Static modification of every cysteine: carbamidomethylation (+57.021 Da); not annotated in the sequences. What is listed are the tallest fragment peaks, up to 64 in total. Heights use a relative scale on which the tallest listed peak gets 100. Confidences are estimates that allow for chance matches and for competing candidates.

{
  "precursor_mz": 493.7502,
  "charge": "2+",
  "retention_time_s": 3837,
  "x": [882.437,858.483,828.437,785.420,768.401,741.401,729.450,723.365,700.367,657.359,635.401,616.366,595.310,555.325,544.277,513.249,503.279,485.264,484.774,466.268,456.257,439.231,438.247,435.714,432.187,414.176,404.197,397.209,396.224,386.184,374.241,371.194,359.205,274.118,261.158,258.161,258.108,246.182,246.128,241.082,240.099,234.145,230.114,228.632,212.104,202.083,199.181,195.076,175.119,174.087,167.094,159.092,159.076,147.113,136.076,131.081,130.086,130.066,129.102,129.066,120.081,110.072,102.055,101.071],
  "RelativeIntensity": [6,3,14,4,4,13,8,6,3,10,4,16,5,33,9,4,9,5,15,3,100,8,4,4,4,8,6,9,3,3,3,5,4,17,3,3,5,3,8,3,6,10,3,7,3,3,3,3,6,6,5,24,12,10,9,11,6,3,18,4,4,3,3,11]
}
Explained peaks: 101.07 is Imm-Q | 120.08 is Imm-F | 129.10 is y1-H2O | 130.09 is y1-NH3 | 136.08 is Imm-Y | 147.11 is y1 | 174.09 is a2 | 202.08 is b2 | 234.15 is y2 | 397.21 is y3 | 544.28 is y4 | 657.36 is y5 | 768.40 is y6-NH3 | 785.42 is y6
ID: NSQLFYSK 99%
Molecular formula: C45H67N11O14 | Calculated mass: 985.4869 Da | Precursor error: -1.1 ppm | Explained intensity: 20% | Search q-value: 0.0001 | Protein: Peroxisomal long-chain fatty acid import protein 2 (PXA1, P41909) | Protein positions: 179-186 | Species: Saccharomyces cerevisiae | Order not shown by the fragments: N1-S2
Further peaks fit a co-eluting peptide: SASWVPPSR (2+, m/z 493.76): 159.08 is b2 | 175.12 is y1 | 359.21 is y3 | 432.19 is b4 | 456.26 is y4 | 555.33 is y5 | 741.40 is y6 | 828.44 is y7

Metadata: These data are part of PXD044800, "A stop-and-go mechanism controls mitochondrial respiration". Sample origin: Saccharomyces cerevisiae. Sample conditions: material: mitochondria. Digestion: trypsin. Acquisition instrument: Orbitrap Exploris 480.